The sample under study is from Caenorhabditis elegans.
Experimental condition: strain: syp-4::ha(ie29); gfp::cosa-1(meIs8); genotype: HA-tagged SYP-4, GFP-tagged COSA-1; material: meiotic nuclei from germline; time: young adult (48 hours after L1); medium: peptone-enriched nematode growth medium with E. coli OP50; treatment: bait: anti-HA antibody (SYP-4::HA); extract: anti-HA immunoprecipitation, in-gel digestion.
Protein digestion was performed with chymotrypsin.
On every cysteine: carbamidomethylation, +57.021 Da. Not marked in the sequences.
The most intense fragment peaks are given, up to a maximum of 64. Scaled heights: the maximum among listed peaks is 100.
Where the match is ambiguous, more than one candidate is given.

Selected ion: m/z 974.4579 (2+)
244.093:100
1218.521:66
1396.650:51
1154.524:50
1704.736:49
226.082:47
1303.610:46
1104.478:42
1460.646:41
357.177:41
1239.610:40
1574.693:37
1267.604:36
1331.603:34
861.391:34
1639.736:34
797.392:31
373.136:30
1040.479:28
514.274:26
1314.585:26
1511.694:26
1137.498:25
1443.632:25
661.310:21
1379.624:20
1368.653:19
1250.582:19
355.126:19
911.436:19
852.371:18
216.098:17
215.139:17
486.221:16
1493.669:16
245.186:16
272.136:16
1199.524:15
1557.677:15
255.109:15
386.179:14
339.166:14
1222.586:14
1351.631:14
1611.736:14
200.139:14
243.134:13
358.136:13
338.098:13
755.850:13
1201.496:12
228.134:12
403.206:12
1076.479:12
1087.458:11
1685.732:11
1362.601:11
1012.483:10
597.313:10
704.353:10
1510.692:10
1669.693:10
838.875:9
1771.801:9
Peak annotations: y2 = 245.186, b2-NH3 = 255.109, b2 = 272.136, internal ENL-H2O = 339.166, internal ENE-H2O = 355.126, internal ENL = 357.177, internal NEN = 358.136, internal ENE = 373.136, b3 = 386.179, internal ENLE = 486.221, b4 = 514.274, b5-CH4SO = 597.313, b5 = 661.310, b7-CH4SO = 797.392, b14²⁺ = 852.371, b7 = 861.391, b8-CH4SO = 911.436, b9-CH4SO = 1040.479, a9 = 1076.479, b9-NH3 = 1087.458, b9 = 1104.478, b10-CH4SO = 1154.524, b10-NH3 = 1201.496, b10 = 1218.521, b11-CH4SO = 1267.604, a11 = 1303.610, b11-NH3 = 1314.585, b11 = 1331.603, b12-CH4SO = 1396.650, b12-NH3 = 1443.632, b12 = 1460.646, b13-CH4SO = 1510.692, b13-NH3 = 1557.677, b13 = 1574.693, b14-CH4SO = 1639.736, b14-H2O = 1685.732
Ranking: {"DRNKM[Oxidation]AENENLENEIL": 0.99}
Modified residues: oxidation on M5; Explained intensity: 62%; Backbone bonds with an ion: 11 of 15; Source protein: Nucleolar protein 56 (nol-56, Q21276); Precursor neutral mass: 1946.901 Da; Order not fixed by the main ion series: D1-R2, A6-E7, N8-E9